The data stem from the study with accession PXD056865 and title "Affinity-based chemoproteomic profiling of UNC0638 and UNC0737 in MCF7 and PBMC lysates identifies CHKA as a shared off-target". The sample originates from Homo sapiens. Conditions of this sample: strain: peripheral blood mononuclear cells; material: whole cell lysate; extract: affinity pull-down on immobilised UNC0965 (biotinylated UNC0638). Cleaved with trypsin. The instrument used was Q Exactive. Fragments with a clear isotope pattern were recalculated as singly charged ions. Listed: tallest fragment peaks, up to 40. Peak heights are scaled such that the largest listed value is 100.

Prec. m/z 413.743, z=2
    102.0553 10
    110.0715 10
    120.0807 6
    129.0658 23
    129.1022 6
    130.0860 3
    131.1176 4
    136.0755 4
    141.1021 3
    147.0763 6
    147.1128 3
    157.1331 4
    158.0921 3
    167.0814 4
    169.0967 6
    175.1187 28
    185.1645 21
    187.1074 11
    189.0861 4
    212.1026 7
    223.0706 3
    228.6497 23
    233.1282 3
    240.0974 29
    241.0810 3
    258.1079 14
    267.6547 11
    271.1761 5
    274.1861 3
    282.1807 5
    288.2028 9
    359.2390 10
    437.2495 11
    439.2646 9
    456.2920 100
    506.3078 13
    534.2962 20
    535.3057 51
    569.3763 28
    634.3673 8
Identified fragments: 456.2920 y4, 240.0974 b2-18, 569.3763 y5, 175.1187 y1, 228.6497 y4(2+), 258.1079 b2, 359.2390 y3, 102.0553 a1, 439.2646 y4-17, 288.2028 y2, 169.0967 internal-PA, 282.1807 internal-LPA, 271.1761 y2-17, 241.0810 b2-17, 141.1021 internal-PA-28, 158.0921 y1-17
Proposed peptide: EQLPALR
Confidence: 98%
Also possible: none
Mods: none
Formula: C36H63N11O11
Cleavages seen: 5 of 6
Protein's organism: Homo sapiens
Observed mass: 825.471 Da